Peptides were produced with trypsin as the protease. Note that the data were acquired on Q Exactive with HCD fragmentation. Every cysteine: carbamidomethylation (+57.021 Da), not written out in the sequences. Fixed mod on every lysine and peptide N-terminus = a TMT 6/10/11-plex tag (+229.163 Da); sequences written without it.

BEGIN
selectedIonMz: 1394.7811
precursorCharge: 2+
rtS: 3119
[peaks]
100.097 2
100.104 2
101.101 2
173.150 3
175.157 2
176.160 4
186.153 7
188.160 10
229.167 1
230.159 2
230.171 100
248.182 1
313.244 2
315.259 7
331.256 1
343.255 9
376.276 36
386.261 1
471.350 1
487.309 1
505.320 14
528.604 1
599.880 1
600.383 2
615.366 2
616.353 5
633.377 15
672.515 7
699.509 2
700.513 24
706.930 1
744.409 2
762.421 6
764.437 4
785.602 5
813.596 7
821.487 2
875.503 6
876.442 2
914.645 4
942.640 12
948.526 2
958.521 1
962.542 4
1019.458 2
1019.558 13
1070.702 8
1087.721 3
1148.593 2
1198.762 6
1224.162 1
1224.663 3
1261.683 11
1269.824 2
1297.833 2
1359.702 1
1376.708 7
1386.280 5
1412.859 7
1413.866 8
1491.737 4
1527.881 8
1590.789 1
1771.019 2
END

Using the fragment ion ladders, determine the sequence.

Charge 2+ and m/z 1394.7811 put the neutral mass of the precursor at 2787.548 Da.

y series (read from the C-terminus; start 19.018, water plus a proton):
y1 376.276: +357.258 = K(+229.16)
y2 505.320: +129.044 = E
y3 633.377: +128.057 = Q
y4 762.421: +129.044 = E
y5 875.503: +113.082 = L/I
y6 962.542: +87.039 = S
y7 1019.558: +57.016 = G
y8 1148.593: +129.035 = E
y9 1261.683: +113.090 = L/I
y10 1376.708: +115.025 = D
y11 1491.737: +115.029 = D
MH+ exceeds the last y ion by 1296.82, corresponding to a gap, not read here

The b series is read from the N-terminus and starts from a proton (1.007):
b1 343.255: +342.248 = L/I with the terminal +229.16
b2 700.513: +357.258 = K(+229.16)
b3 813.596: +113.083 = L/I
b4 942.640: +129.044 = E
b5 1070.702: +128.062 = Q
b6 1198.762: +128.060 = Q
b7 1297.833: +99.071 = V
b8 1412.859: +115.026 = D
b9 1527.881: +115.022 = D

The peptide IKLEQQVDDLEGSLEQEK is the match, with a theoretical mass of 2787.547 Da. These steps cannot tell L from I.

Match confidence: 99%
Annotation: 230.171 (whole tag), 315.259 (a1), 343.255 (b1), 376.276 (y1), 471.350 (int(KL)), 487.309 (y2-H2O), 505.320 (y2), 615.366 (y3-H2O), 616.353 (y3-NH3), 633.377 (y3), 672.515 (a2), 700.513 (b2), 744.409 (y4-H2O), 762.421 (y4), 764.437 (b9^2), 785.602 (a3), 813.596 (b3), 875.503 (y5), 914.645 (a4), 942.640 (b4), 948.526 (b13-H2O^2), 962.542 (y6), 1019.558 (y7), 1070.702 (b5), 1148.593 (y8), 1198.762 (b6), 1261.683 (y9), 1269.824 (a7), 1297.833 (b7), 1376.708 (y10), 1386.280 (parent-NH3^2), 1412.859 (b8), 1413.866 (b8 M+1), 1491.737 (y11), 1527.881 (b9)